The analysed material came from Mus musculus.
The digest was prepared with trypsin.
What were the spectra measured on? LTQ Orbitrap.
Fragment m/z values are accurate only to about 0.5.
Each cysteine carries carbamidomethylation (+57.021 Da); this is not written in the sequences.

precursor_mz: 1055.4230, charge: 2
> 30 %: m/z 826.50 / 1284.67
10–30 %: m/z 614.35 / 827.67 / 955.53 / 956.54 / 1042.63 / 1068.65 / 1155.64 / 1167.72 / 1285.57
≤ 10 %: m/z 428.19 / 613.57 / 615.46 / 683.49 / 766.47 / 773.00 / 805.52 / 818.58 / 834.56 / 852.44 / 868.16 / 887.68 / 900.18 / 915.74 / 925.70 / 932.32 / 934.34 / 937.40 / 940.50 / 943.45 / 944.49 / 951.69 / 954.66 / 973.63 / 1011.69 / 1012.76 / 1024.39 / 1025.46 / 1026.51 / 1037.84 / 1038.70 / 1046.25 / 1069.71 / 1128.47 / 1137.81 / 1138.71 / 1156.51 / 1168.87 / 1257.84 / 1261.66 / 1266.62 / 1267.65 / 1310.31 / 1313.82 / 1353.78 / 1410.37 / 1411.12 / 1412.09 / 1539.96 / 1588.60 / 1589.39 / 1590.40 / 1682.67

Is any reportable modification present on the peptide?
Reportable modification: yes; a heavy SILAC label on R17.

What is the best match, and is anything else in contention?
CSCYEGWVLEPDGESCR[Label:13C(6)]
Conf.: 99%

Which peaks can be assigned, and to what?
614.35: y5, 826.50: y7, 955.53: y8, 1068.65: y9, 1167.72: y10, 1539.96: y13, 943.45: b7, 1042.63: b8, 1155.64: b9, 1284.67: b10, 1682.67: b14, 1024.39: b8-18, 1266.62: b10-18, 1267.65: b10-17, 615.46: y5 isotope, 827.67: y7 isotope, 956.54: y8 isotope, 1025.46: b8-18 isotope, 1069.71: y9 isotope, 1156.51: b9 isotope, 1168.87: y10 isotope, 1285.57: b10 isotope

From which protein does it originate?
Prolow-density lipoprotein receptor-related protein 1 (Lrp1, Q91ZX7), residues 1247 to 1263.

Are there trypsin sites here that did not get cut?
No missed sites.

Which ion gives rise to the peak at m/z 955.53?
The signal at m/z 955.53 is annotated y8: the last 8 residues (EPDGESCR), charge 1+.

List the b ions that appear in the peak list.
b7, b8, b9, b10 and b14.